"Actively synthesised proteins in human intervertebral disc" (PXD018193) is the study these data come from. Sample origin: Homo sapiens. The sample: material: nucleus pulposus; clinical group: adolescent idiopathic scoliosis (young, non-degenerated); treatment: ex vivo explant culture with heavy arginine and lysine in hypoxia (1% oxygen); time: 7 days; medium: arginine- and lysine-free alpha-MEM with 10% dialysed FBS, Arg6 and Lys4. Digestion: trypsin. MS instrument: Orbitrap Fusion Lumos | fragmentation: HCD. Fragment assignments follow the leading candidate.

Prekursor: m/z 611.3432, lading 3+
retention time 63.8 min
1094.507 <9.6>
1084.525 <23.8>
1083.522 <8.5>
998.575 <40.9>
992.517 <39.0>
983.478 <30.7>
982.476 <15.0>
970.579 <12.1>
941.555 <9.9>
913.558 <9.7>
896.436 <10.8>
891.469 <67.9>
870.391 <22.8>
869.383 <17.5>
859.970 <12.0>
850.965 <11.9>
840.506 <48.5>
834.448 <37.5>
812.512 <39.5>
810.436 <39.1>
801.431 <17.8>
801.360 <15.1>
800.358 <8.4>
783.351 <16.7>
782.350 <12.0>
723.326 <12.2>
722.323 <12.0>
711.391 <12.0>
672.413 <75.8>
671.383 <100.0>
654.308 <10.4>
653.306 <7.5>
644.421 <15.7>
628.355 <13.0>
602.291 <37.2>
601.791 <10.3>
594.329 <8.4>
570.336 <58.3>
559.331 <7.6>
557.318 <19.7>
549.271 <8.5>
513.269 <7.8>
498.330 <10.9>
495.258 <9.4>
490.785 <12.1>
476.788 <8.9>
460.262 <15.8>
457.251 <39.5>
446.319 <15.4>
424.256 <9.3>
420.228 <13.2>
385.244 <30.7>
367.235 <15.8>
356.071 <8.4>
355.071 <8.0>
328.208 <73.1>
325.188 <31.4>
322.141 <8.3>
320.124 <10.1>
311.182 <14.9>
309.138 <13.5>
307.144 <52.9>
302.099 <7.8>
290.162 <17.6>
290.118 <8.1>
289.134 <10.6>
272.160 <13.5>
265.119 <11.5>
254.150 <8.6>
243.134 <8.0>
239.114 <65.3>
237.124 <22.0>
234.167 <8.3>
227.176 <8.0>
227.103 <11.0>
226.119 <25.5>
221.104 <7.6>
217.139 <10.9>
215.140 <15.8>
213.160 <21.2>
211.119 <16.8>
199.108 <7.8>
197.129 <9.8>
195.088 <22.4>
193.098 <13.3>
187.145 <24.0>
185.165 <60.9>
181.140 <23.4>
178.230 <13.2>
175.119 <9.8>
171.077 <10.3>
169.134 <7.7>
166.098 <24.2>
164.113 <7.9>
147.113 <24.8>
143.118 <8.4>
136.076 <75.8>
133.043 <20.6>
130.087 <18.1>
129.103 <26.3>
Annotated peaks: y1 = 181.140, y2 = 328.208, y3 = 457.251, y4 = 570.336, y5 = 671.383, y6 = 834.448, y7 = 891.469, y8 = 992.517, y14^2 = 810.436, y15^2 = 859.970, b2 = 213.160, b4 = 446.319, b6 = 672.413, b8 = 840.506, b9 = 941.555, b10 = 998.575, y1-NH3 = 164.113, y2-NH3 = 311.182, y14-H2O^2 = 801.431, y15-H2O^2 = 850.965, b10-H2O^2 = 490.785, a2 = 185.165, a6 = 644.421, a8 = 812.512, a9 = 913.558, a10 = 970.579, int(TL-CO) = 187.145, int(TL-H2O) = 197.129, int(PE-CO) = 199.108, int(TL) = 215.140, int(PE) = 227.103, int(AR[Label:13C(6)]) = 234.167, int(YT-CO) = 237.124, int(LE) = 243.134, int(YT) = 265.119, int(TGY) = 322.141, int(AR[Label:13C(6)]PE) = 460.262, imm Y = 136.076
Putative IDs: {"LVAR[Label:13C(6)]PEPATGYTLEFR[Label:13C(6)]": "firm, 99%"}
Modifications: a heavy SILAC label on R4 and a heavy SILAC label on R16
Molecular formula: C71[13C]12H130N22O24
Monoisotopic mass: 1831.0031 Da
Intensity explained: 53%
Protein: Fascin (FSCN1, Q16658)
Residues: 202-217
Species: Homo sapiens
Stretches of unproven order: A3-R4, P5-E6, P7-A8